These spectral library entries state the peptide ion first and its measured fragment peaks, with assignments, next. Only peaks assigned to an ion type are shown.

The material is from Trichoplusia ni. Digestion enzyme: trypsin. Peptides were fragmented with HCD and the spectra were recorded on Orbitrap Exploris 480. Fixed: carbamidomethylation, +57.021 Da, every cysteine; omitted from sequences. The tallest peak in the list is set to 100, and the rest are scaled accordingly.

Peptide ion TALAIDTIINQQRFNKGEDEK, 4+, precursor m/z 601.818
145.097,100.00 <a2>
157.133,88.13 <internal AL-CO>
967.981,87.30 <y16 2+>
173.092,81.06 <b2>
803.403,67.10 <y13 2+>
910.468,44.02 <y15 2+>
746.861,43.52 <y12 2+>
185.128,42.32 <internal AL>
129.102,39.88 <y1-H2O>
859.945,34.55 <y14 2+>
147.113,25.81 <y1>
286.176,25.31 <b3>
959.477,23.78 <y16-NH3 2+>
1024.528,22.75 <y17 2+>
258.145,22.51 <y2-H2O>
120.081,18.82 <imm. F>
1060.042,14.98 <y18 2+>
130.086,14.03 <y1-NH3>
357.213,13.44 <b4>
958.977,13.39 <y16-H2O 2+>
276.156,13.01 <y2>
794.884,10.21 <y13-NH3 2+>
Certainty: confident, 99%